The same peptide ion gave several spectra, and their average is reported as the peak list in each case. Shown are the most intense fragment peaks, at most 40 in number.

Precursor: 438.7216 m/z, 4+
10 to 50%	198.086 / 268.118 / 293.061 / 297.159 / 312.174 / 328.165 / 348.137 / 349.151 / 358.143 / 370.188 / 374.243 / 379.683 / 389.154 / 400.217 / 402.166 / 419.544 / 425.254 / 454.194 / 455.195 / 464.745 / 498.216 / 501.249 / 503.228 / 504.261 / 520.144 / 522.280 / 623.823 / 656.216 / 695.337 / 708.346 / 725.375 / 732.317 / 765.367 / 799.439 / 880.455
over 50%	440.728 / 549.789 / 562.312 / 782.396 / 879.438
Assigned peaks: 312.174 -> y2 +HR; 425.254 -> y3 +L; 562.312 -> y4 +H; 725.375 -> y5 +Y; 782.396 -> y6 +G; 879.438 -> y7 +P; 501.249 -> b5; 708.346 -> y5-NH3; 765.367 -> y6-NH3; 358.143 -> int. GYH; 455.195 -> int. PGYH; 880.455 -> y7 13C
Peptide: GAVC(cam)LDGSLPGYHLHR
How sure: 0.90
PTMs: carbamidomethylation on C4
Intensity explained: 43%
Order not fixed by the main ion series: G1-L5, D6-L9, H15-R16

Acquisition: Species of origin: Zea mays. Fragmentation was carried out by CID.